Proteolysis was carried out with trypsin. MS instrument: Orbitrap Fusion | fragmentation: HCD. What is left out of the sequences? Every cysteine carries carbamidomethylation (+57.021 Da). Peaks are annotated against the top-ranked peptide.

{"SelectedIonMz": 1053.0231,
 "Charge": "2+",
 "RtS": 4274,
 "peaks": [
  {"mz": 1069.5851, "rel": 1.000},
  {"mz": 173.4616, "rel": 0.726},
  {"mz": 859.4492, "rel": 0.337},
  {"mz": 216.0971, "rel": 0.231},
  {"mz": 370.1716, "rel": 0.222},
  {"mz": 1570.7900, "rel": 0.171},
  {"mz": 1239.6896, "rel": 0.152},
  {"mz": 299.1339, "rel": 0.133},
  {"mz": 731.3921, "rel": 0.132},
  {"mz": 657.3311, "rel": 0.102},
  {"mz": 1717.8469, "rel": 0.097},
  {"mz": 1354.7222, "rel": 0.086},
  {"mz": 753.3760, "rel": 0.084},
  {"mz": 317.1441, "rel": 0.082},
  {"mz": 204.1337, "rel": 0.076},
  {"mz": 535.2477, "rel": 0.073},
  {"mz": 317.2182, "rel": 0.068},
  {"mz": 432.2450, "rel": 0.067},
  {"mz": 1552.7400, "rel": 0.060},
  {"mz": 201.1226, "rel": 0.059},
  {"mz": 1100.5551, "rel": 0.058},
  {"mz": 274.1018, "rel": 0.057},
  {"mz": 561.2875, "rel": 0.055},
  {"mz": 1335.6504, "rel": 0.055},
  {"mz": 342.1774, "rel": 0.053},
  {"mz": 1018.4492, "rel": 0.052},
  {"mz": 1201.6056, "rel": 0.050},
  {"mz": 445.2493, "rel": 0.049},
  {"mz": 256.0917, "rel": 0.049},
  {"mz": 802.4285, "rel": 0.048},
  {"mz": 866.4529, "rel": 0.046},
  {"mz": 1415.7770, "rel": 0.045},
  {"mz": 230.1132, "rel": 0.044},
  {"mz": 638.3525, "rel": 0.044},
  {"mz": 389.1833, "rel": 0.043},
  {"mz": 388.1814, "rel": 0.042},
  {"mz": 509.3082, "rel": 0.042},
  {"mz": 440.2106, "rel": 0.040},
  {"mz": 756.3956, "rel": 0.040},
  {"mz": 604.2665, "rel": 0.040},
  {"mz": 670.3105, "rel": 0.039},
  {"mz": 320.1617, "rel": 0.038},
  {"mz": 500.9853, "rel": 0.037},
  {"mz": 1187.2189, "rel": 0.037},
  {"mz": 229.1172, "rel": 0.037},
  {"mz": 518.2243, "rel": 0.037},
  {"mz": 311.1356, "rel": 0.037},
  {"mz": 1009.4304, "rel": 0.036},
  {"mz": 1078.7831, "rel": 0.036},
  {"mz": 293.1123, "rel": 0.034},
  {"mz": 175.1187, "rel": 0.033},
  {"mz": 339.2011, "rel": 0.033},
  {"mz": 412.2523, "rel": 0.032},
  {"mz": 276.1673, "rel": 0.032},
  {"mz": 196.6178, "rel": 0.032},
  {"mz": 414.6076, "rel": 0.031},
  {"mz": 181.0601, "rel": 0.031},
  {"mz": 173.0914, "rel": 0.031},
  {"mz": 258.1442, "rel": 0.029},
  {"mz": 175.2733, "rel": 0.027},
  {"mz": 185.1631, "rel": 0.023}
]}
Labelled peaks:
204.1337: y2 +GK
317.2182: y3 +L
432.2450: y4 +D
561.2875: y5 +E
731.3921: y7 +GL
802.4285: y8 +A
859.4492: y9 +G
1069.5851: y11 +PI
1239.6896: y13 +GL
1354.7222: y14 +D
1570.7900: y16 +SE
1717.8469: y17 +F
230.1132: b2 +TQ
317.1441: b3 +S
388.1814: b4 +A
535.2477: b5 +F
299.1339: b3-18
370.1716: b4-18
518.2243: b5-17
604.2665: b6-18
1018.4492: b10-18
201.1226: int. DL-28
216.0971: int. QS
229.1172: int. DL
339.2011: int. PIGA
509.3082: int. PIGAGL
Match: TQSAFSEDGLPIGAGLEDLGK - 0.75 / SQTAFSEDGLPIGAGLEDLGK - 0.10
Different peptides fit this precursor.
Measured neutral mass: 2104.032 Da